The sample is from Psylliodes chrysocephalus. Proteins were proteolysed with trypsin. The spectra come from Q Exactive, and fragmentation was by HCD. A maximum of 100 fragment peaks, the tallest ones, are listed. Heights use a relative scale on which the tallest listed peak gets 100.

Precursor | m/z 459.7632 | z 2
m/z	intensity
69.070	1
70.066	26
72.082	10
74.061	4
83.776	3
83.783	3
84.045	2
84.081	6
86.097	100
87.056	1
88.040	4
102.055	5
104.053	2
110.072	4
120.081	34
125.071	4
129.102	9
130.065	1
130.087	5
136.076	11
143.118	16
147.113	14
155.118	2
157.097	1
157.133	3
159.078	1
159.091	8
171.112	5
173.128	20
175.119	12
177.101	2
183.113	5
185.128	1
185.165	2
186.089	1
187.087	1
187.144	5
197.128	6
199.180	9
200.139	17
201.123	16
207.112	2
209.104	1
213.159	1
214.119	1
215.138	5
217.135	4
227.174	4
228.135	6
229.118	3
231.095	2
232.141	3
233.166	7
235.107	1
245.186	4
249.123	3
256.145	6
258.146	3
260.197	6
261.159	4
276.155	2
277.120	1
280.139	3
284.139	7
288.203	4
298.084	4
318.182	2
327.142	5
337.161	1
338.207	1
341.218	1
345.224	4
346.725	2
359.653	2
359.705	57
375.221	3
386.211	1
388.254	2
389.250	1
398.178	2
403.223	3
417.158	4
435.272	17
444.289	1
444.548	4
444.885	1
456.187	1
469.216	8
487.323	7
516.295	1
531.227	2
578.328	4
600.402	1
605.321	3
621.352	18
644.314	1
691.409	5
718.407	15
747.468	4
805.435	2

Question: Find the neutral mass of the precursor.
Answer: A neutral mass of 917.512 Da follows from (m/z − 1.00728) × 2.

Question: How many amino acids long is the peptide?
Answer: 7 residues.

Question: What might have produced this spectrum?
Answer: ISPWFLR
Reliability: 0.99

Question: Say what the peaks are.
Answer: 70.066 P immonium | 86.097 L/I immonium | 120.081 F immonium | 159.091 W immonium | 173.128 a2 | 175.119 y1 | 183.113 b2-18 | 201.123 b2 | 233.166 internal-FL-28 | 256.145 internal-PW-28 | 261.159 internal-FL | 284.139 internal-PW | 288.203 y2 | 359.705 y5^2 | 403.223 y6^2 | 435.272 y3 | 621.352 y4 | 718.407 y5 | 805.435 y6

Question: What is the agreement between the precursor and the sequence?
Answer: Error -0.5 ppm vs. calculated m/z 459.7634.

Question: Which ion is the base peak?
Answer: m/z 86.097 is assigned as L/I immonium, that is, the immonium ion of leucine or isoleucine.

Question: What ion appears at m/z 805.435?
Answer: mz=805.435; ion=y6; description=the last 6 residues (SPWFLR), charge 1+

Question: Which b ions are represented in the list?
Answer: b2.